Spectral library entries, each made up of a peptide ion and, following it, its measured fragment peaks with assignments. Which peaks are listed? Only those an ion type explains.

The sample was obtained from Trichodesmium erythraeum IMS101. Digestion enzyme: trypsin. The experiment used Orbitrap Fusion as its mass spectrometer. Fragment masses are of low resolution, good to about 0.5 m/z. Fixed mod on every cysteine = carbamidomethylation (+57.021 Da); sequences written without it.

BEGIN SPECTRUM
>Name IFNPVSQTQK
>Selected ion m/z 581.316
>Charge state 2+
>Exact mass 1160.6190
#ProductMz,RA %,annotation
129.09,17,y1-H2O
147.13,7,y1
233.15,65,a2
258.21,11,y2-NH3
261.17,30,b2
375.17,10,b3
376.20,16,y3
394.20,22,y7++
504.30,9,y4
554.26,5,b5-NH3
573.28,7,y5-H2O
591.29,60,y5
658.37,10,b6
690.37,19,y6
691.41,6,y6 13C
769.39,13,b7-NH3 or y7-H2O
787.43,100,y7
883.49,6,y8-H2O
884.44,8,y8-NH3
901.46,30,y8
902.40,19,y8 13C
1048.49,6,y9
END SPECTRUM
Conf.: 99%